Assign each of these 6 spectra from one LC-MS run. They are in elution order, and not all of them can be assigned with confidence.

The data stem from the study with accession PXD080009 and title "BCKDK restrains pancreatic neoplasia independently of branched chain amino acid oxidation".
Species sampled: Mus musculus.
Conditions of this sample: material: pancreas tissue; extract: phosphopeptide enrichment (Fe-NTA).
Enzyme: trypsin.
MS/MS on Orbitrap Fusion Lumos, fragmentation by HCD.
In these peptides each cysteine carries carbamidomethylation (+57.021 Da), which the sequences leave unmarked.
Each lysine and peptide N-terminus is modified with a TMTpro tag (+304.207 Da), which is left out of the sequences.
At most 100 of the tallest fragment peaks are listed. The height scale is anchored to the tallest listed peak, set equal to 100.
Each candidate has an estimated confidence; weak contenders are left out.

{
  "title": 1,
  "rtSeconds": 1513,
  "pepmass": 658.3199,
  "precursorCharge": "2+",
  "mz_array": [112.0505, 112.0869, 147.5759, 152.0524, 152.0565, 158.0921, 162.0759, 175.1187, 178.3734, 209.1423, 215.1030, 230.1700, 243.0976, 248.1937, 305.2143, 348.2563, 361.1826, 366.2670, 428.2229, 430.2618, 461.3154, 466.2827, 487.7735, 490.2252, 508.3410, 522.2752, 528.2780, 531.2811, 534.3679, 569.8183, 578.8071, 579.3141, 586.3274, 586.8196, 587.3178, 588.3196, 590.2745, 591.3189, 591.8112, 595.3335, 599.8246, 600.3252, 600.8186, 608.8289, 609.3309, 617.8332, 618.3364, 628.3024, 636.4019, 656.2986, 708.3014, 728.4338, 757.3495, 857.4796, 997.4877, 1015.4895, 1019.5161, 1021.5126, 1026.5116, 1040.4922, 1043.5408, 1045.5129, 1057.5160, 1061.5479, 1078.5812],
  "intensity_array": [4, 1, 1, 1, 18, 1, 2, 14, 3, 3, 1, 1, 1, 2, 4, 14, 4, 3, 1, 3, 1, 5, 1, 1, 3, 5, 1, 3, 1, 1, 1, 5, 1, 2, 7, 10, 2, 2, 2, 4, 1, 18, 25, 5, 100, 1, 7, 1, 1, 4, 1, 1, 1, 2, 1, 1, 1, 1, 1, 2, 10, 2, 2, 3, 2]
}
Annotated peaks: 609.3309 = precursor-H3PO4++ | 175.1187 = y1 | 1043.5408 = b7-H3PO4 | 522.2752 = b7-H3PO4++ | 305.2143 = cleaved tag | 361.1826 = y3 | 656.2986 = y6-H2O | 857.4796 = b5-H3PO4 | 112.0869 = imm. R-NH3 | 461.3154 = b1 | 490.2252 = y4 | 757.3495 = y7-H3PO4 | 158.0921 = y1-NH3 | 728.4338 = b4-H3PO4
Suggested sequence: RT(+79.97)PSEADR
Confidence in the match: weak, 60%
Lower-ranked matches: RTPS(+79.97)EADR (very weak, 35%)
Too few site-determining ions to place the modification firmly.

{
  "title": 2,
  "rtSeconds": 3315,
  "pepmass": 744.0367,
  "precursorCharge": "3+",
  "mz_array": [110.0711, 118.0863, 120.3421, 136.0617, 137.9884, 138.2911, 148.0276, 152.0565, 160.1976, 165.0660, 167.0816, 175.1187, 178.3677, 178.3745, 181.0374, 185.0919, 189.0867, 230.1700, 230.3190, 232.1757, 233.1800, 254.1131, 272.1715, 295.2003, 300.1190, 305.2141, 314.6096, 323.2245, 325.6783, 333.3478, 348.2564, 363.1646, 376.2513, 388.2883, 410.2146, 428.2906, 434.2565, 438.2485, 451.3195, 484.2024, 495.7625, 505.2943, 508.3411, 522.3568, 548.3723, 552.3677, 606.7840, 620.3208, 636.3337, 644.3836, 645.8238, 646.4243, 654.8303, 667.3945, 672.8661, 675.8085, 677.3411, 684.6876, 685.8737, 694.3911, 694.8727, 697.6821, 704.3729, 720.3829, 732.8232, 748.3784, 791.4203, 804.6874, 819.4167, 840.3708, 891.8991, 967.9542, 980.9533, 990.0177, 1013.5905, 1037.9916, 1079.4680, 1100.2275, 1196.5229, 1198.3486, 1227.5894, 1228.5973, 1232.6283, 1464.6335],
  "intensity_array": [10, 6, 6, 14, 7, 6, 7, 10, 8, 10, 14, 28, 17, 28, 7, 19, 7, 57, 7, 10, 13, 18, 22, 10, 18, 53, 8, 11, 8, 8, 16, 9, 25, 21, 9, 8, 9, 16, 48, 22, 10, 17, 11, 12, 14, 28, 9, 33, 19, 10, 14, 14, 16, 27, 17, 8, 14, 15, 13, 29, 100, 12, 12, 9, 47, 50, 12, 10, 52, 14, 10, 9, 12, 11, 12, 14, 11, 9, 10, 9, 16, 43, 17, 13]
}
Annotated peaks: 305.2141 = cleaved tag | 451.3195 = y1 | 732.8232 = b10++ | 552.3677 = y2 | 667.3945 = y3 | 438.2485 = b5++ | 1464.6335 = b10 | 495.7625 = b6++
Suggested sequence: RVAEDDEDDDVDTK
Confidence in the match: strong, 85%
Lower-ranked matches: other (very weak, 15%)

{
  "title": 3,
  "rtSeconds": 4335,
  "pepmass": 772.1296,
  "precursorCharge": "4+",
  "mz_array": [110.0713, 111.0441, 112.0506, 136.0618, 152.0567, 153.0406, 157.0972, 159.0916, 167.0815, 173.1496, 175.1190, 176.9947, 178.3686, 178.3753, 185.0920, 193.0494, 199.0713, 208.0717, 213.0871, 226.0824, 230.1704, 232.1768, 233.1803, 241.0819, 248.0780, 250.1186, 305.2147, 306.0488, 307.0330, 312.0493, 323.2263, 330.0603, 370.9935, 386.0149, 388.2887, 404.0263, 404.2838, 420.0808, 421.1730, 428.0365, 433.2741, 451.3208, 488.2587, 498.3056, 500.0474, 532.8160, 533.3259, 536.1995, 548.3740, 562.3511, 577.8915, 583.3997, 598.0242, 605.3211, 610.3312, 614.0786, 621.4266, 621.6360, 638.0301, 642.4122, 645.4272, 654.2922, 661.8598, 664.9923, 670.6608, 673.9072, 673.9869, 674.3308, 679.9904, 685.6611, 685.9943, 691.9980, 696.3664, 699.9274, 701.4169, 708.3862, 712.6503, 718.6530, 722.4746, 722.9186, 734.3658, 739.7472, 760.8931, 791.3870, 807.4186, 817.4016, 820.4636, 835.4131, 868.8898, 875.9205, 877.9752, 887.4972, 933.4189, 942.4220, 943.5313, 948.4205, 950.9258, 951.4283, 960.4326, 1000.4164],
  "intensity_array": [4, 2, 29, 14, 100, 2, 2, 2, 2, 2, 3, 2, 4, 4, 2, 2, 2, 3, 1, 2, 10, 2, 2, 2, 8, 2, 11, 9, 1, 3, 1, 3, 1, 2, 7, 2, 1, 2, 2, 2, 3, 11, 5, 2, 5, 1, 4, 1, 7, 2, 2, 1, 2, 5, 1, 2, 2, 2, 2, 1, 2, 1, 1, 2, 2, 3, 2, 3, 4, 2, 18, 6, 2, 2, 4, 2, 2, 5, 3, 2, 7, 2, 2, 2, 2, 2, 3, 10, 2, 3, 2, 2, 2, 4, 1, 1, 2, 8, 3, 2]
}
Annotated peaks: 451.3208 = y1 | 305.2147 = cleaved tag | 835.4131 = b5 | 734.3658 = b4 | 605.3211 = b3 | 820.4636 = y10-H3PO4++ | 722.4746 = y4 | 433.2741 = b1 | 807.4186 = a5 | 817.4016 = b5-H2O | 577.8915 = y5++ | 621.4266 = y3 | 699.9274 = y7++ | 642.4122 = y6++
Suggested sequence: QGDETPSTNNGS(+79.97)DDEKTGLK
Confidence in the match: moderate, 70%
Lower-ranked matches: QGDETPS(+79.97)TNNGSDDEKTGLK (very weak, 10%); QGDETPST(+79.97)NNGSDDEKTGLK (very weak, 5%)
Too few site-determining ions to place the modification firmly.

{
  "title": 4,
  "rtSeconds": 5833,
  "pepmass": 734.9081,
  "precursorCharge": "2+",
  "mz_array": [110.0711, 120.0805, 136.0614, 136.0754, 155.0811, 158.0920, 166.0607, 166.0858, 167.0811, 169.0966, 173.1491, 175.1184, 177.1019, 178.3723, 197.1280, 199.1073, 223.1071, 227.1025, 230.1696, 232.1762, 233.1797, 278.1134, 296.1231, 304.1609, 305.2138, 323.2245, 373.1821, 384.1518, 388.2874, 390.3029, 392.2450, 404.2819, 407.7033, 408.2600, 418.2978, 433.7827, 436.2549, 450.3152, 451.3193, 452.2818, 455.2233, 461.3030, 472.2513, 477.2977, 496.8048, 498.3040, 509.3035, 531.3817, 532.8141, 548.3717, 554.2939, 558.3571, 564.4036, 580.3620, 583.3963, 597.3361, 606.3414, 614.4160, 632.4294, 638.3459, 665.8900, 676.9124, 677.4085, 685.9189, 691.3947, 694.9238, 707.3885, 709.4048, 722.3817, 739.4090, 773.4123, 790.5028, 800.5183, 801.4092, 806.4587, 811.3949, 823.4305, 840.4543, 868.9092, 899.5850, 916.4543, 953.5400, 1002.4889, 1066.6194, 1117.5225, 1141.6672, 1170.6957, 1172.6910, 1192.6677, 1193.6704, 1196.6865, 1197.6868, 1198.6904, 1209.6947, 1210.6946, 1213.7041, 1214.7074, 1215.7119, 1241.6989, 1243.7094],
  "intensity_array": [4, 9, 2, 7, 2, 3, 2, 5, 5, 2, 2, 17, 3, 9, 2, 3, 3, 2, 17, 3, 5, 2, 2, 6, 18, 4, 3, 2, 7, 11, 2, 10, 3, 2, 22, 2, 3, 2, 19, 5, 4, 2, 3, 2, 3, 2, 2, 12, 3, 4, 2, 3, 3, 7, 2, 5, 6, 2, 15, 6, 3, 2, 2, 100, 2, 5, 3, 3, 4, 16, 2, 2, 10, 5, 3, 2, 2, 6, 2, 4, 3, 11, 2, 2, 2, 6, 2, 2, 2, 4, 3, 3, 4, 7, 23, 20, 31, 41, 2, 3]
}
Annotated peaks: 685.9189 = precursor-H3PO4++ | 418.2978 = b1 | 305.2138 = cleaved tag | 175.1184 = y1 | 739.4090 = y7-H3PO4 | 632.4294 = b3 | 531.3817 = b2 | 953.5400 = y9-H3PO4 | 390.3029 = a1 | 800.5183 = b5 | 304.1609 = y2 | 840.4543 = y8-H3PO4 | 899.5850 = b6 | 472.2513 = y4-H3PO4 | 158.0920 = y1-NH3 | 373.1821 = y3-H3PO4 | 614.4160 = b3-H2O
Suggested sequence: LITPAVVS(+79.97)ER
Confidence in the match: very strong, 98%

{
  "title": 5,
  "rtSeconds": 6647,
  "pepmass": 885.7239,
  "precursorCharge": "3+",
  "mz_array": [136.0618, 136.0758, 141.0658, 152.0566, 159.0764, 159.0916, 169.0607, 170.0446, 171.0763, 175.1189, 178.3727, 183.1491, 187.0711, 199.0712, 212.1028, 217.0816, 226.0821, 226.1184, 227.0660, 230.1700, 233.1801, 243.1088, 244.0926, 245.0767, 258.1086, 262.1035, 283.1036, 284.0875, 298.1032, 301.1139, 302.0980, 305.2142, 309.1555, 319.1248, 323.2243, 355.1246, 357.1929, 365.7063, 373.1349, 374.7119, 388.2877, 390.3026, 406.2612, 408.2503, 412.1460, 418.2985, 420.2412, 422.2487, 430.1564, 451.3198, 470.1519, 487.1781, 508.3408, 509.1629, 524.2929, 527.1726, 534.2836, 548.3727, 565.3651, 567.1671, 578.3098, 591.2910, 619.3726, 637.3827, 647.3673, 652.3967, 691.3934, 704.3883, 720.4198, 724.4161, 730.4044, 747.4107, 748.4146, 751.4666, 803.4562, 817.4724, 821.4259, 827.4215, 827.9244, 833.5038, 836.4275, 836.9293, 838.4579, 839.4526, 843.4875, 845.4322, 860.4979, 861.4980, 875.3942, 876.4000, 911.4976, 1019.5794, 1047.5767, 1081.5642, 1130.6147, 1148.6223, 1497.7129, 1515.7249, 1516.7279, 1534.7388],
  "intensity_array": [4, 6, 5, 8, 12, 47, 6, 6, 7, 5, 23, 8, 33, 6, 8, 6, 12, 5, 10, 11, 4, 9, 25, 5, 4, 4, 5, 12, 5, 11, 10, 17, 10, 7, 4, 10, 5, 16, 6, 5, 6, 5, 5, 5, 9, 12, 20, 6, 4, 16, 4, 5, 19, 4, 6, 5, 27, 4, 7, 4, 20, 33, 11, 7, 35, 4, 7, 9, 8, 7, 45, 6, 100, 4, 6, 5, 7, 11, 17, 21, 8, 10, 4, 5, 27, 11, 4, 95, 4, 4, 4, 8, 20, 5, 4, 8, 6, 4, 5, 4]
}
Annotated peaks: 748.4146 = b4 | 861.4980 = b5 | 159.0916 = imm. W | 730.4044 = b4-H2O | 647.3673 = b3 | 187.0711 = internal EG | 534.2836 = b2 | 843.4875 = b5-H2O | 244.0926 = y2-H2O | 833.5038 = a5 | 420.2412 = b1 | 1047.5767 = b6 | 305.2142 = cleaved tag | 159.0764 = internal EG-CO | 619.3726 = a3 | 301.1139 = y3-H2O | 302.0980 = y3-NH3 | 243.1088 = internal NQ | 1148.6223 = b7 | 720.4198 = a4 | 1019.5794 = a6 | 319.1248 = y3 | 199.0712 = internal SE-H2O | 373.1349 = internal EGDA | 169.0607 = internal EG-H2O | 217.0816 = internal SE | 487.1781 = y5-H2O | 245.0767 = y2-NH3 | 1130.6147 = b7-H2O | 258.1086 = internal AGE | 262.1035 = y2 | 430.1564 = y4-H2O
Suggested sequence: DNLTLWTSENQGDEGDAGEGEN
Confidence in the match: strong, 90%

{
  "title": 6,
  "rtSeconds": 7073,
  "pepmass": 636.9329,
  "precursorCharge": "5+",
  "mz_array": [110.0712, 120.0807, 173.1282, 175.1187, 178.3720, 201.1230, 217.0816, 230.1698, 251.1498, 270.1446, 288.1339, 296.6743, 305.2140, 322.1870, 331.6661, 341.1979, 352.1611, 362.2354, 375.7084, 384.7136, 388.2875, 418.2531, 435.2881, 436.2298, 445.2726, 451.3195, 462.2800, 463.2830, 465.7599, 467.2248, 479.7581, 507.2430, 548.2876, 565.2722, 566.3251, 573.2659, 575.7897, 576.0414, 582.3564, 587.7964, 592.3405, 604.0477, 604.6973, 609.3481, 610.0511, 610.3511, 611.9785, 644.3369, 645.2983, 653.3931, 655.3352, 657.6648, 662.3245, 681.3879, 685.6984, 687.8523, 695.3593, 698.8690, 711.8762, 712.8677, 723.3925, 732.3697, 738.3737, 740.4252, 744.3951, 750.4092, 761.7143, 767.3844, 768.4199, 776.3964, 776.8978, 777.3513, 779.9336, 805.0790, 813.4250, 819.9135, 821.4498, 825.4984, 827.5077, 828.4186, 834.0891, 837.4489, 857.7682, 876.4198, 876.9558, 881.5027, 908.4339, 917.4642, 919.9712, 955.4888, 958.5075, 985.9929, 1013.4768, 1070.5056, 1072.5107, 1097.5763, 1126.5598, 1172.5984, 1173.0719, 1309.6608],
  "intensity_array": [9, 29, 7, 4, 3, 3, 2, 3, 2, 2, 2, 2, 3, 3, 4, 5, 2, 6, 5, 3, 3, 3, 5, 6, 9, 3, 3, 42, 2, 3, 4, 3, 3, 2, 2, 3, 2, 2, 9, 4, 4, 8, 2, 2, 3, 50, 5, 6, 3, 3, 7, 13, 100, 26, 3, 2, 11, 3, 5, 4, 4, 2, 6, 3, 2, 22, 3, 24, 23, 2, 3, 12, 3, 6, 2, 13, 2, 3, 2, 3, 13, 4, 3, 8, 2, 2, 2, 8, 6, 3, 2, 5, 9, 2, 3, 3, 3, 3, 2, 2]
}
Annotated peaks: 662.3245 = y5 | 610.3511 = b3 | 463.2830 = b2 | 120.0807 = imm. F | 681.3879 = b4 | 767.3844 = y16+++ | 768.4199 = b5 | 750.4092 = b5-H2O | 657.6648 = y13+++ | 834.0891 = y18+++ | 777.3513 = y6 | 695.3593 = y14+++ | 110.0712 = imm. H | 445.2726 = b2-H2O | 582.3564 = a3 | 1013.4768 = y8 | 876.4198 = y7 | 917.4642 = y12++ | 173.1282 = internal SL-CO | 362.2354 = b1 | 436.2298 = y3 | 738.3737 = y15+++ | 805.0790 = y17+++ | 435.2881 = a2 | 611.9785 = y12+++ | 985.9929 = y13++ | 331.6661 = y5++ | 175.1187 = y1 | 592.3405 = b3-H2O | 723.3925 = b14+++ | 837.4489 = y11++ | 507.2430 = y8++ | 653.3931 = a4 | 645.2983 = y5-NH3 | 779.9336 = y10++ | 322.1870 = y2 | 305.2140 = cleaved tag | 857.7682 = y19+++ | 201.1230 = internal SL | 740.4252 = a5 | 685.6984 = b13+++ | 1126.5598 = y9 | 467.2248 = internal SELH | 1097.5763 = b8 | 217.0816 = internal SE | 565.2722 = y4 | 251.1498 = internal LH | 881.5027 = b6 | 352.1611 = internal HVD | 821.4498 = internal CDKL
Suggested sequence: GTFASLSELHCDKLHVDPENFR
Confidence in the match: very strong, 99%